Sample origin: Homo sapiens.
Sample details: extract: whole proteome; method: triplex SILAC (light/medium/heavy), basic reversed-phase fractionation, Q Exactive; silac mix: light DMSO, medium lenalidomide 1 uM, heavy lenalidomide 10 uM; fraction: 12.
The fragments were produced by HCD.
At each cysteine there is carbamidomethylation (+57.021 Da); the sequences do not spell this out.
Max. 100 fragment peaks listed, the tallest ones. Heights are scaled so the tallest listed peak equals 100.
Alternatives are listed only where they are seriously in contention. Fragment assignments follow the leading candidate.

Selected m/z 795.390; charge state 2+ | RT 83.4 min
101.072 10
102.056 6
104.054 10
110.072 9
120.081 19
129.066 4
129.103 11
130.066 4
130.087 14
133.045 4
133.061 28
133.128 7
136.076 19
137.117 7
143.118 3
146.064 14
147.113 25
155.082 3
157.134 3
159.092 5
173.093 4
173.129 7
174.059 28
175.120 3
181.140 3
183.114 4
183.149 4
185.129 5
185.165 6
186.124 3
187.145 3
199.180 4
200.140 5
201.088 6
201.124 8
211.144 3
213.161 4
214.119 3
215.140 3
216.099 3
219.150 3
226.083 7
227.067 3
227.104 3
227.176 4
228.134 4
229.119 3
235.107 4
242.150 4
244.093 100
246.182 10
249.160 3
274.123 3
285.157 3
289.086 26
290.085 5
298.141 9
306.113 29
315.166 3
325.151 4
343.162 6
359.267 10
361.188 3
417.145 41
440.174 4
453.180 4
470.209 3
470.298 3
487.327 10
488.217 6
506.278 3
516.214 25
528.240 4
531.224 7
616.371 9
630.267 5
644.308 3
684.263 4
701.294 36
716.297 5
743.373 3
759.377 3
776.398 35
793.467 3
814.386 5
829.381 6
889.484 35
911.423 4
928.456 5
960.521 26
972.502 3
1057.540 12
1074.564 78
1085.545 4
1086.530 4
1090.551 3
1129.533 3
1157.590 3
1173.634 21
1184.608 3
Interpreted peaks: [(244.093, "internal DQ"), (1074.564, "y9"), (417.145, "b3"), (701.294, "b6"), (889.484, "y7"), (776.398, "y6"), (174.059, "b1"), (960.521, "y8"), (289.086, "b2"), (516.214, "b4"), (147.113, "y1"), (1173.634, "y10"), (130.087, "y1-17"), (146.064, "a1"), (1057.540, "y9-17"), (129.103, "y1-18"), (104.054, "imm M"), (487.327, "y4"), (359.267, "y3"), (101.072, "imm Q"), (246.182, "y2"), (616.371, "y5"), (531.224, "internal LCEQ"), (343.162, "internal DQV"), (102.056, "imm E"), (488.217, "a4"), (185.165, "internal LV-28"), (814.386, "b7"), (185.129, "internal AL"), (200.140, "internal QV-28"), (228.134, "internal QV"), (242.150, "internal QL"), (133.045, "imm C(cam)"), (684.263, "b6-17"), (213.161, "internal LV"), (214.119, "internal VN"), (216.099, "internal DQ-28"), (470.298, "y4-17"), (186.124, "internal VN-28"), (285.157, "internal VNA"), (157.134, "internal AL-28"), (759.377, "y6-17"), (274.123, "internal LC")]
Sequence: [+42.0106]-MDQVNALCEQLVK (99%)
Modifications: acetylation on the N-terminus
Matched intensity: 68%
Measured neutral mass: 1588.765 Da
Order taken from the database: none